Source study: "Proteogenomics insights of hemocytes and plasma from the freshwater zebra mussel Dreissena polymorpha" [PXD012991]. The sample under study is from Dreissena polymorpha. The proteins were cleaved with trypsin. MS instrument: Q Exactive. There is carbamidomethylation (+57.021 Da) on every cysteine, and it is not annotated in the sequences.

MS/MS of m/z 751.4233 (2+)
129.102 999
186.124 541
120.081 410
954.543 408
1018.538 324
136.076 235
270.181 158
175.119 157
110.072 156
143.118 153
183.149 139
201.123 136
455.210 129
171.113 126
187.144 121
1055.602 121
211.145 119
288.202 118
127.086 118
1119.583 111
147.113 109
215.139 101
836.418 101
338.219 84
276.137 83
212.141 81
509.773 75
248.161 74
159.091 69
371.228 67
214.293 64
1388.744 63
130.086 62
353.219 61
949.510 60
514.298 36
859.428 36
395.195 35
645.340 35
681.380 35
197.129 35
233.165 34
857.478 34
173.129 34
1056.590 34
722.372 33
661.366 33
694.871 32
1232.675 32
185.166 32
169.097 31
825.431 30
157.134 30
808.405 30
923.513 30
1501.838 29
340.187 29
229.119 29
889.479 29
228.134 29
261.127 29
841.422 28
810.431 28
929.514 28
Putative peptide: LGVLTPLM(ox)FPEIR - high, 99%
Modified residues: oxidation on M8
Calculated monoisotopic mass: 1500.8374 Da
Precursor error: -3.6 ppm
Explained intensity: 34%
Residues the ladder does not order: P6-L7, P10-E11
Peak identities:
129.102 999 [?]
186.124 541 [?]
120.081 410 [Imm-F]
954.543 408 [y8-CH4SO]
1018.538 324 [y8]
136.076 235 [?]
270.181 158 [b3]
175.119 157 [y1]
110.072 156 [?]
143.118 153 [a2]
183.149 139 [?]
201.123 136 [?]
455.210 129 [?]
171.113 126 [b2]
187.144 121 [?]
1055.602 121 [?]
211.145 119 [?]
288.202 118 [y2]
127.086 118 [?]
1119.583 111 [y9]
147.113 109 [?]
215.139 101 [?]
836.418 101 [?]
338.219 84 [?]
276.137 83 [?]
212.141 81 [?]
509.773 75 [y8 2+]
248.161 74 [?]
159.091 69 [?]
371.228 67 [GVLT internal]
214.293 64 [?]
1388.744 63 [y12]
130.086 62 [?]
353.219 61 [?]
949.510 60 [?]
514.298 36 [y4]
859.428 36 [?]
395.195 35 [?]
645.340 35 [?]
681.380 35 [?]
197.129 35 [?]
233.165 34 [?]
857.478 34 [?]
173.129 34 [?]
1056.590 34 [?]
722.372 33 [?]
661.366 33 [y5]
694.871 32 [?]
1232.675 32 [y10]
185.166 32 [?]
169.097 31 [?]
825.431 30 [?]
157.134 30 [?]
808.405 30 [y6]
923.513 30 [?]
1501.838 29 [precursor]
340.187 29 [PEI internal]
229.119 29 [?]
889.479 29 [?]
228.134 29 [?]
261.127 29 [?]
841.422 28 [?]
810.431 28 [?]
929.514 28 [?]